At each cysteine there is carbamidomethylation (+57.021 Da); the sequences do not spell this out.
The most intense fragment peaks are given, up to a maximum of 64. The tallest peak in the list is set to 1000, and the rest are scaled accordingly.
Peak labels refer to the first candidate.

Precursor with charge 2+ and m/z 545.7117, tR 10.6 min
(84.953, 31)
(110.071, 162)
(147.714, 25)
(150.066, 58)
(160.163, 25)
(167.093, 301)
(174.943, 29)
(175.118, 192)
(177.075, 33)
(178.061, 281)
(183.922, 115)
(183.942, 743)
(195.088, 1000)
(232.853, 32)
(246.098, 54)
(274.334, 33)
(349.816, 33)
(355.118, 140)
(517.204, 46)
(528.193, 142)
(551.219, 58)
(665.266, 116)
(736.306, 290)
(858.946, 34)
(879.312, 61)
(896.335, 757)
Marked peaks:
- y1, 175.118
- y4, 551.219
- y5, 665.266
- y6, 736.306
- y7, 896.335
- y8++, 517.204
- b2, 195.088
- b3, 355.118
- y7-NH3, 879.312
- b2-H2O, 177.075
- a2, 167.093
- H immonium, 110.071
Peptide: GHCANSCER (99%)
Modifications: only the fixed ones
Chemical formula: C39H63N17O16S2
Monoisotopic mass: 1089.4080 Da
Organism: Homo sapiens
Measured neutral mass: 1089.409 Da

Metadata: Sample origin: Homo sapiens. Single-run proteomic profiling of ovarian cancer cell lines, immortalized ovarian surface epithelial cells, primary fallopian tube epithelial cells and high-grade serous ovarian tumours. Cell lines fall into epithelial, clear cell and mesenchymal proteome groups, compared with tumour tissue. Recorded for this sample: material: high-grade serous ovarian tumour tissue; clinical group: high-grade serous ovarian cancer. The proteins underwent trypsin digestion. Dissociation method: HCD.